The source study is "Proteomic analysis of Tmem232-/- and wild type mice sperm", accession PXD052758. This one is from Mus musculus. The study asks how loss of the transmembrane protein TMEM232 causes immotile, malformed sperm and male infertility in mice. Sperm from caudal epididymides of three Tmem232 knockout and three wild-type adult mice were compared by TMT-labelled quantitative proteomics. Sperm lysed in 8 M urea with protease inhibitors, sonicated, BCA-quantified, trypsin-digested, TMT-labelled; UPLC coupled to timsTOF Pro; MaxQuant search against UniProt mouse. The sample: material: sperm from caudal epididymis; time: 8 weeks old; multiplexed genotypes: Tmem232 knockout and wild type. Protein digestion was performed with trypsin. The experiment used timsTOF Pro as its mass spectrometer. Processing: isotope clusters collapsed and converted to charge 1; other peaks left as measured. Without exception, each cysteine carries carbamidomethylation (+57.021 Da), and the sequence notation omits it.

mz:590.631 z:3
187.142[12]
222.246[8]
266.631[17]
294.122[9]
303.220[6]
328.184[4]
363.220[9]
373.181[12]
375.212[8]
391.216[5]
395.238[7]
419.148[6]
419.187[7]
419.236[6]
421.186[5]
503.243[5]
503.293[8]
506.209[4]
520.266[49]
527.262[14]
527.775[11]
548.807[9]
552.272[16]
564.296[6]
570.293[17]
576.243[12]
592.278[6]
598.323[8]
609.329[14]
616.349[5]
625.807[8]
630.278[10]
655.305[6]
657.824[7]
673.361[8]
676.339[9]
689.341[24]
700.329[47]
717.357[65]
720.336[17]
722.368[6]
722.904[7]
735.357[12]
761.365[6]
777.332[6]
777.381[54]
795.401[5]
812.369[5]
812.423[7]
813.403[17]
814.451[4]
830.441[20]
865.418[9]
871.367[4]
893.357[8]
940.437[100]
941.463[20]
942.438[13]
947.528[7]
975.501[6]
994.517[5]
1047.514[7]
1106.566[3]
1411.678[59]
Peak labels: 303.220 = y2; 421.186 = internal YAW; 503.243 = y4-NH3; 520.266 = y4; 527.262 = y8++; 552.272 = b5-H2O; 570.293 = b5; 592.278 = y9-NH3++; 625.807 = b10++; 657.824 = y10++; 700.329 = b6-NH3; 717.357 = b6; 777.381 = y6; 812.423 = b7-H2O; 813.403 = b7-NH3; 830.441 = b7; 940.437 = y7; 975.501 = b8-H2O; 1047.514 = b9-NH3
Peptide call: [Acetyl]-GDIKNFLYAWCGKR
Posterior probability: 0.99
Formula: C81H120N22O21S
Calculated mass: 1768.8719 Da
Cleavages seen: 7 of 13
Organism: Mus musculus
Precursor neutral mass: 1768.871 Da
Order taken from the database: G1-K4, A9-W10, C11-G12, K13-R14